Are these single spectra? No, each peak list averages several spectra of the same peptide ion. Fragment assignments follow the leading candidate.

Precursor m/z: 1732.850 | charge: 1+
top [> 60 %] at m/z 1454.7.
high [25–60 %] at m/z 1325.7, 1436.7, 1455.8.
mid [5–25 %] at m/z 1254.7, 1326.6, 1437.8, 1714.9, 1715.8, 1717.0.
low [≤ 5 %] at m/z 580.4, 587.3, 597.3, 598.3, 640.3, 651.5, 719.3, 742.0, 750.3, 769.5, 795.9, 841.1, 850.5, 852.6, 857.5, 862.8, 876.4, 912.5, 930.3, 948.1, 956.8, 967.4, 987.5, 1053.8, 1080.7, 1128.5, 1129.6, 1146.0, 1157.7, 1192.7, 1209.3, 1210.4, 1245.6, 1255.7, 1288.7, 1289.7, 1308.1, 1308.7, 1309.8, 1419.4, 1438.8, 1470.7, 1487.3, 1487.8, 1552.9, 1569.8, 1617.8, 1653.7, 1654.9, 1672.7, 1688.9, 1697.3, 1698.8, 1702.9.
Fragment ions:
m/z 1157.7: y11
m/z 1245.6: b12
m/z 1254.7: y12
m/z 1255.7: y12 13C
m/z 1325.7: y13
m/z 1326.6: y13 13C
m/z 1436.7: y14-H2O
m/z 1437.8: y14-H2O 13C
m/z 1454.7: y14
m/z 1455.8: y14 13C
m/z 1714.9: prec-H2O
m/z 1715.8: prec-NH3
Sequence: YDEAPSNVAQAVIEAR
ID confidence: 99%
PTMs: none
Chemical formula: C74H117N21O27
Calculated mass: 1731.8428 Da
Backbone bonds with an ion: 5 of 15
From protein: Elongation factor G (fusA, P0A6M8)
Taxon: Escherichia coli
Order not shown by the fragments: Y1-D2, S6-V12, I13-R16

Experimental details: The sample under study is from Escherichia coli. The experiment used CID for fragmentation. Fragment tolerance: 0.5 m/z.